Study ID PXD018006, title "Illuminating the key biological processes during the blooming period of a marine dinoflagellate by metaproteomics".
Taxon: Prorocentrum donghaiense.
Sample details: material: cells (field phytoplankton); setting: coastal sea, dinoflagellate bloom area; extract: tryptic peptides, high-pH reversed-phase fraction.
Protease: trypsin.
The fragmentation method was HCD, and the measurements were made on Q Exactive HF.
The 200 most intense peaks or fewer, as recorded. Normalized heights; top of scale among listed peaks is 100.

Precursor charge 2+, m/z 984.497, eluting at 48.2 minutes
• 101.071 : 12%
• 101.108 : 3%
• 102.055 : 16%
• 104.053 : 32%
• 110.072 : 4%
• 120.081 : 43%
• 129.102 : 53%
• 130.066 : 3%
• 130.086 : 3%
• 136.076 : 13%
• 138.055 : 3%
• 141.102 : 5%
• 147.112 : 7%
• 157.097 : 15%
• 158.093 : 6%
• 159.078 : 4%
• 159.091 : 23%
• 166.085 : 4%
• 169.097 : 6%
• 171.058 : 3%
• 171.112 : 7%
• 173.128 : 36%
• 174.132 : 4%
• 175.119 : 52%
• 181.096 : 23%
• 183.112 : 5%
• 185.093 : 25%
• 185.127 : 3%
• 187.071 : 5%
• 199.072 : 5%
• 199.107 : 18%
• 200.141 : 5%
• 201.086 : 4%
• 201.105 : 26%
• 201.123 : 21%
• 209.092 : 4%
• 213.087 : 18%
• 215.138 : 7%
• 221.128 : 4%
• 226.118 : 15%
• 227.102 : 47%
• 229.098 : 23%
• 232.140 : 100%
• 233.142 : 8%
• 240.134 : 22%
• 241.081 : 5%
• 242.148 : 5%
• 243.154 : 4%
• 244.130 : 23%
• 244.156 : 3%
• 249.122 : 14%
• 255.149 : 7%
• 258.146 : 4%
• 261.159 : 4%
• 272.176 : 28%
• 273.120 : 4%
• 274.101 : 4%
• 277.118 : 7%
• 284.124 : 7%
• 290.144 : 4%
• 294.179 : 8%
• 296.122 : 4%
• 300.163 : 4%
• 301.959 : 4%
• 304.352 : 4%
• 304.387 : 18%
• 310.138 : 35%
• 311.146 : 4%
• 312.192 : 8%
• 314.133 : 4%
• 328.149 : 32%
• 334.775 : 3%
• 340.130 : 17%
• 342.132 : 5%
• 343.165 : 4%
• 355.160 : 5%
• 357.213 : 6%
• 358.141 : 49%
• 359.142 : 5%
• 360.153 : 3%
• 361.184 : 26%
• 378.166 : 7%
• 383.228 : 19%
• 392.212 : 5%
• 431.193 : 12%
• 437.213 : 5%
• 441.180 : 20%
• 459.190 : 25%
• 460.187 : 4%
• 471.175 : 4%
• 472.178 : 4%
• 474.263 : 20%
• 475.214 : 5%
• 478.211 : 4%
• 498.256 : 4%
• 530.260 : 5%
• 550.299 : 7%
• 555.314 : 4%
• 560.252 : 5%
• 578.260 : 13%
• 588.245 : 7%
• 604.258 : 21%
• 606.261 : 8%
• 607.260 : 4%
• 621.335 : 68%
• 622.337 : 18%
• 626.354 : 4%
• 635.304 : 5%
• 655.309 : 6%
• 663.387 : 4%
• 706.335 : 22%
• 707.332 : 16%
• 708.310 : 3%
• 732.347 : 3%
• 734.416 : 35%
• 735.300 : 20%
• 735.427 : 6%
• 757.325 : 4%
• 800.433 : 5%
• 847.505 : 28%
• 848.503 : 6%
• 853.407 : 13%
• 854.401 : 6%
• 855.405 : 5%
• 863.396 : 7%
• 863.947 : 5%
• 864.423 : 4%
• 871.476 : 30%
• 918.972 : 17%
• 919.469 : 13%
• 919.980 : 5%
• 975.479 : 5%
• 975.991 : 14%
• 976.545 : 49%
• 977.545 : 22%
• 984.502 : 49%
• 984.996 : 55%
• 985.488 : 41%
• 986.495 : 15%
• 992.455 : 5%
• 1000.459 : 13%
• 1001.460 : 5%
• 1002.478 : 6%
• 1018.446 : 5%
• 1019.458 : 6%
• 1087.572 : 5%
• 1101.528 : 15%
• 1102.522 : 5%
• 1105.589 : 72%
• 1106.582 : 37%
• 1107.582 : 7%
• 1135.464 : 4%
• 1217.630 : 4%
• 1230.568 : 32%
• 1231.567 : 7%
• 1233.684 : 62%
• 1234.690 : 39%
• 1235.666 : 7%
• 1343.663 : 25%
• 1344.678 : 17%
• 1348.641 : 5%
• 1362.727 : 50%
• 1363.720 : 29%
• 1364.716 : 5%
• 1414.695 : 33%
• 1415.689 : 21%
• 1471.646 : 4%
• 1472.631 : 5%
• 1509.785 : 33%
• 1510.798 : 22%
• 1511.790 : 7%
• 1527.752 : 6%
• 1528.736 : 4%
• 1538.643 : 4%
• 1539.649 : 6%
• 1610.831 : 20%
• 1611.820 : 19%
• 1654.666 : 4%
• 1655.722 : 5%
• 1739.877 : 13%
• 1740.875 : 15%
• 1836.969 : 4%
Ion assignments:
y1 +R: 175.119
y2 +G: 232.140
y3 +E: 361.184
y4 +L: 474.263
y5 +F: 621.335
y6 +I: 734.416
y7 +L: 847.505
y8 +E: 976.545
y9 +E: 1105.589
y10 +K: 1233.684
y11 +E: 1362.727
y12 +F: 1509.785
y13 +T: 1610.831
y14 +E: 1739.877
y15++ +P: 918.972
b2 +MP: 229.098
b3 +E: 358.141
b4 +T: 459.190
b5 +F: 606.261
b6 +E: 735.300
b7 +K: 863.396
y1-NH3: 158.093
y9-H2O: 1087.572
b3-H2O: 340.130
b4-H2O: 441.180
b5-H2O: 588.245
a2: 201.105
a4: 431.193
a5: 578.260
precursor-H2O++: 975.479
precursor-NH3++: 975.991
EG-CO internal: 159.078
EG internal: 187.071
PE-CO internal: 199.107
PE-H2O internal: 209.092
TF-CO internal: 221.128
PE internal: 227.102
EK-H2O internal: 240.134
TF internal: 249.122
EK internal: 258.146
IF internal: 261.159
FE internal: 277.118
PET-H2O internal: 310.138
PET internal: 328.149
ETF-H2O internal: 360.153
ETF internal: 378.166
PETFE internal: 604.258
imm. K: 101.108
imm. E: 102.055
imm. M: 104.053
imm. F: 120.081
y2 13C: 233.142
b3 13C: 359.142
b5 13C: 607.260
y5 13C: 622.337
y6 13C: 735.427
y7 13C: 848.503
y15++ 13C: 919.469
y8 13C: 977.545
y10 13C: 1234.690
y11 13C: 1363.720
y11 13C2: 1364.716
y12 13C: 1510.798
y12 13C2: 1511.790
y14 13C: 1740.875
Ranking:
1. MPETFEKEELIFLEGR 0.99
Mods: none
Chemical formula: C89H138N20O28S
Theoretical neutral mass: 1966.9710 Da
Intensity explained: 54%
Measured neutral mass: 1966.979 Da